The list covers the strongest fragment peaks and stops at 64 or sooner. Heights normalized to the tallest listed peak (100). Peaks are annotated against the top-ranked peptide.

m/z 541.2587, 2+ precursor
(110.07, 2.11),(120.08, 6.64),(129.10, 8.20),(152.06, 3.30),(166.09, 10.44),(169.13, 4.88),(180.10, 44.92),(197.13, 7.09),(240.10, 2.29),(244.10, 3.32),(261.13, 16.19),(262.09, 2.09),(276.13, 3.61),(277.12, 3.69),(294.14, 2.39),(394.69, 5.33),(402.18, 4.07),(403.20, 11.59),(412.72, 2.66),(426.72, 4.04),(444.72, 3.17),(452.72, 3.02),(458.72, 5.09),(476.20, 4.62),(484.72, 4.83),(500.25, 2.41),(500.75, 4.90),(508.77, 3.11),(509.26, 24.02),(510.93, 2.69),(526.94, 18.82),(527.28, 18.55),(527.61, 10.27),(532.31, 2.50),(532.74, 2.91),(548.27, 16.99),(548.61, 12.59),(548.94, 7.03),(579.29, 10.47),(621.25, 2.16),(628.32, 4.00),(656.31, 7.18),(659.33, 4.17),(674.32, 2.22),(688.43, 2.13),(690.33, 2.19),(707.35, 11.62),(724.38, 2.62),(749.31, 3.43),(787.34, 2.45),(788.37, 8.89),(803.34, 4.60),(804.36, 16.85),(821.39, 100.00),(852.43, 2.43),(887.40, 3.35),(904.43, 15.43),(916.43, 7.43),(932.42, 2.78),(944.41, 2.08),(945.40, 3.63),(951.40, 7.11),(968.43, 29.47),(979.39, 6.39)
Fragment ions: 821.39 y6, 968.43 y7, 509.26 precursor-CH4SO++, 804.36 y6-NH3, 261.13 b2, 904.43 y7-CH4SO, 707.35 y5, 579.29 y4, 166.09 y1, 788.37 b6, 916.43 b7, 951.40 y7-NH3, 197.13 b2-CH4SO, 120.08 imm(F), 394.69 b6++, 458.72 b7++, 484.72 y7++, 476.20 y7-NH3++, 659.33 b5, 277.12 y2-NH3, 276.13 y2-H2O, 452.72 y7-CH4SO++, 532.74 precursor-NH3++, 724.38 b6-CH4SO, 852.43 b7-CH4SO, 294.14 y2, 690.33 y5-NH3, 262.09 M(+15.99)N internal
Assignment: IM(+15.99)NQREQF
Confidence in the match: 0.99
Modifications: oxidation on M2
Formula: C45H72N14O15S
Calculated monoisotopic mass: 1080.5022 Da
Error: +0.6 ppm
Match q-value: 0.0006
Precursor neutral mass: 1080.503 Da

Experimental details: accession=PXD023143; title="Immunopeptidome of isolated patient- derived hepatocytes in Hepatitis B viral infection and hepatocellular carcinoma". The specimen is from Homo sapiens. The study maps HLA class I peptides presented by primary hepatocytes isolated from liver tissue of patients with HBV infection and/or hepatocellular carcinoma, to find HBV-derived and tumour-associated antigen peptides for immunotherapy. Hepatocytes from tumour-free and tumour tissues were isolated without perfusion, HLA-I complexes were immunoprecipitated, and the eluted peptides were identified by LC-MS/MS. Recorded for this sample: extract: HLA-I bound peptides (immunoprecipitation). Digestion enzyme: none used. Instrument: Orbitrap Fusion Lumos; fragmentation: HCD.